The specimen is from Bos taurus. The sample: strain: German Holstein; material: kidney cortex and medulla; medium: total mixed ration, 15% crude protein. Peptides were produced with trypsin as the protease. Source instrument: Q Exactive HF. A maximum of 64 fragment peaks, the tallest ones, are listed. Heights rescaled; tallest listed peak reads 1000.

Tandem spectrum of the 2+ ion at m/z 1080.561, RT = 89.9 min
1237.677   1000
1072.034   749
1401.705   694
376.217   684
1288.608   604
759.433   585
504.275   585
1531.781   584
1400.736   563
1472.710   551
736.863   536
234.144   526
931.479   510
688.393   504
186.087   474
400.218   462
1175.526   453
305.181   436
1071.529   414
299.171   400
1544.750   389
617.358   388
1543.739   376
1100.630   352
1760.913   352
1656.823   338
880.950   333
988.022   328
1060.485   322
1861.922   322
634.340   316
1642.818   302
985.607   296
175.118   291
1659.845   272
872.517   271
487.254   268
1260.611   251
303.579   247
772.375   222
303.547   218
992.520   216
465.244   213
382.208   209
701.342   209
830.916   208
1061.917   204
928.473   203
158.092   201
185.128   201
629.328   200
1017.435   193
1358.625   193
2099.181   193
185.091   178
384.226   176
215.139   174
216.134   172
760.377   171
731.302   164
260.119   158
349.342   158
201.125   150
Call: NALTTQMYHDIIAALQAASK (0.99)
Elemental formula: C94H154N26O30S | Calculated monoisotopic mass: 2159.1045 Da | Matched intensity: 82% | Bonds covered: 17 of 19 | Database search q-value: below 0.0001 | Protein match: Enoyl-CoA delta isomerase 2 (ECI2, A0AAA9TZC7) | Organism: Bos taurus | Measured neutral mass: 2159.107 Da
Ion assignments:
1237.677   1000 y_12
1072.034   749 p-NH3^2+
1401.705   694 b_12
376.217   684 y_4
1288.608   604 b_11
759.433   585 y_8
504.275   585 y_5
1531.781   584 y_14
1400.736   563 y_13
1472.710   551 b_13
736.863   536 b_13^2+
234.144   526 y_2
931.479   510 y_17^2+
688.393   504 y_7
186.087   474 b_2
400.218   462 b_4
1175.526   453 b_10
305.181   436 y_3
1071.529   414 n/a
299.171   400 b_3
1544.750   389 b_14 isotope
617.358   388 y_6
1543.739   376 b_14
1100.630   352 y_11
1760.913   352 y_16
1656.823   338 b_15
880.950   333 y_16^2+
988.022   328 y_18^2+
1060.485   322 b_9
1861.922   322 y_17
634.340   316 n/a
1642.818   302 y_15-NH3
985.607   296 y_10
175.118   291 n/a
1659.845   272 y_15
872.517   271 y_9
487.254   268 y_5-NH3
1260.611   251 n/a
303.579   247 n/a
772.375   222 b_14^2+
303.547   218 n/a
992.520   216 n/a
465.244   213 n/a
382.208   209 b_4-H2O
701.342   209 b_12^2+
830.916   208 n/a
1061.917   204 n/a
928.473   203 b_17^2+
158.092   201 a_2
185.128   201 int(AL)
629.328   200 b_6
1017.435   193 n/a
1358.625   193 n/a
2099.181   193 n/a
185.091   178 n/a
384.226   176 int(AALQ)
215.139   174 int(LT)
216.134   172 y_2-H2O
760.377   171 b_7
731.302   164 n/a
260.119   158 n/a
349.342   158 n/a
201.125   150 n/a